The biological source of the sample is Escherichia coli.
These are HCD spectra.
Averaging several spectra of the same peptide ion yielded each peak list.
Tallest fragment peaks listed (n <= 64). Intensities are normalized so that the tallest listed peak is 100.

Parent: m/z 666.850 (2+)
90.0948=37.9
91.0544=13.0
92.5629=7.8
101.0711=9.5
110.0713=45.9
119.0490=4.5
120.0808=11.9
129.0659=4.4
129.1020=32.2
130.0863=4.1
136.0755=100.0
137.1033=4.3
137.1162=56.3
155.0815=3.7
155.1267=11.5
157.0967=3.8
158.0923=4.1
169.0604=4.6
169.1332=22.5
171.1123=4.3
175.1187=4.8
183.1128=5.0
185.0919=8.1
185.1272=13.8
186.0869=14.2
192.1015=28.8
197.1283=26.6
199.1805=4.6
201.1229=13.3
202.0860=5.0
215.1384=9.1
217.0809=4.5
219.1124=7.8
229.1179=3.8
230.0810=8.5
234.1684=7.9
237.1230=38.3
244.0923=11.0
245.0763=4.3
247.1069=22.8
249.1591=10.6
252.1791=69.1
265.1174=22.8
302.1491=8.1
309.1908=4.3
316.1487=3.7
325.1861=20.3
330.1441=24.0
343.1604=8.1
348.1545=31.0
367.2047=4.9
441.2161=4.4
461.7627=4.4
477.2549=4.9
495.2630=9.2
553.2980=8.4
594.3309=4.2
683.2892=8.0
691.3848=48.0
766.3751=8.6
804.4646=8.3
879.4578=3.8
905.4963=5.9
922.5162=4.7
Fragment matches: y1+ 155.1267; y2+ 252.1791; y3+ 367.2047; y4+ 495.2630; y5+ 594.3309; y6+ 691.3848; y7+ 804.4646; b2+ 265.1174; y1-H2O+ 137.1162; y2-H2O+ 234.1684; y4-H2O+ 477.2549; b2-H2O+ 247.1069; b3-H2O+ 348.1545; a2+ 237.1230; internal PVQ 325.1861; internal VQD 343.1604; Imm-Q 101.0711; Imm-Y 136.0755
Likeliest peptide: YTTYIPVQDPK(+8)
Posterior probability: 99%
Elemental formula: C56[13C]6H93N11[15N]2O19 | Theoretical neutral mass: 1331.6853 Da | Bond coverage: 8 of 10